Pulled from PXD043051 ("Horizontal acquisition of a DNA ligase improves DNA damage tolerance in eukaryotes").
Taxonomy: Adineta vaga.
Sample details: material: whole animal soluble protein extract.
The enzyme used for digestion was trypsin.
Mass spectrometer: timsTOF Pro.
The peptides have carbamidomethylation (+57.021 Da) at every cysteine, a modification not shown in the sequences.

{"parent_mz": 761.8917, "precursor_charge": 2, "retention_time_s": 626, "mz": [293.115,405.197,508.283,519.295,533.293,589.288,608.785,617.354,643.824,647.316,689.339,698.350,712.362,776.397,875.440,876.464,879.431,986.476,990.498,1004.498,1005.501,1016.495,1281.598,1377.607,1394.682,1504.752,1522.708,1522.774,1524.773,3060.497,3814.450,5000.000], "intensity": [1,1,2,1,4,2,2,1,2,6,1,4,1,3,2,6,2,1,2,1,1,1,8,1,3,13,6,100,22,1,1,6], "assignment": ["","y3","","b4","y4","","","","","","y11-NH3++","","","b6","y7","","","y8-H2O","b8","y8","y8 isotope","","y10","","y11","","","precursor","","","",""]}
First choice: KINYEQVDKEEK
Confidence in the match: highly likely
Modified residues: none; Elemental formula: C66H107N17O24; Theoretical neutral mass: 1521.7675 Da; Precursor error: +0.9 ppm; Matched intensity: 62%; Cleavages seen: 7 of 11; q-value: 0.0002; Order not fixed by the main ion series: N3-Y4, V7-D8, E10-K12